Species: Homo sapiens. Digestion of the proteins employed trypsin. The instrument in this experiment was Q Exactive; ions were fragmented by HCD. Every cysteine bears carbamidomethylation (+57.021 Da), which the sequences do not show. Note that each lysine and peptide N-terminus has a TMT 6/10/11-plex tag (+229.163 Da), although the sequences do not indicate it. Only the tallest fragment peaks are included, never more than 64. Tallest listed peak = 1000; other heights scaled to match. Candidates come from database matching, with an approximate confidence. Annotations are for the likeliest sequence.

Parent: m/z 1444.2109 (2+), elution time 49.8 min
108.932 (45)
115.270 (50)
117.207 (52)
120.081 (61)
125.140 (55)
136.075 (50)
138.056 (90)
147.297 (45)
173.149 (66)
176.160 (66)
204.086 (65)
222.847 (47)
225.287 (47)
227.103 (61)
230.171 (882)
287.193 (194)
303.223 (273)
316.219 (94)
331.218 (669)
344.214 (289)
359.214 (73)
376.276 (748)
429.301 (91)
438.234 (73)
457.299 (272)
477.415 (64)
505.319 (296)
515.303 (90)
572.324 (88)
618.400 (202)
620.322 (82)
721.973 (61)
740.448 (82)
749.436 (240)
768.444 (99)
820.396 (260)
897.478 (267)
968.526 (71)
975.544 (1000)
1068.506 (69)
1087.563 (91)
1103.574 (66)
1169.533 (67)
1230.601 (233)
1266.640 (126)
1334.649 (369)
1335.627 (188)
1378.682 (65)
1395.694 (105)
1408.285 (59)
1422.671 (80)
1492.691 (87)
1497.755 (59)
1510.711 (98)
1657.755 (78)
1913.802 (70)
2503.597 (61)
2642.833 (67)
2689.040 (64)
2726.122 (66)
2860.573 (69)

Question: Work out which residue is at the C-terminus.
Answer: Lysine, K.

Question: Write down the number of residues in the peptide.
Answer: Residues: 21.

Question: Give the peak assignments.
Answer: 376.276 -> y1 +K | 505.319 -> y2 +E | 618.400 -> y3 +L | 749.436 -> y4 +M | 975.544 -> y6 +PE | 1266.640 -> y8 +YQ | 1395.694 -> y9 +E | 1510.711 -> y10 +D | 331.218 -> b1 +T | 515.303 -> b3 +PS | 572.324 -> b4 +G | 768.444 -> b6 +PV | 897.478 -> b7 +E | 968.526 -> b8 +A | 1230.601 -> b10 +FD | 1492.691 -> b12 +FD | 1378.682 -> y9-NH3 | 820.396 -> y11-H2O++ | 303.223 -> a1 | 740.448 -> a6 | 227.103 -> PE internal | 438.234 -> PSGPV internal | 120.081 -> Imm-F | 136.075 -> Imm-Y | 230.171 -> whole tag

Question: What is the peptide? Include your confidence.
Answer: TPSGPVEAFDFDEYQPEMLEK
Match confidence: 0.99

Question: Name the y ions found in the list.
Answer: y1, y2, y3, y4, y6, y8, y9 and y10.

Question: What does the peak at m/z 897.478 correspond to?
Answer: m/z 897.478 is identified as b7, representing the first 7 residues (TPSGPVE), charge 1+.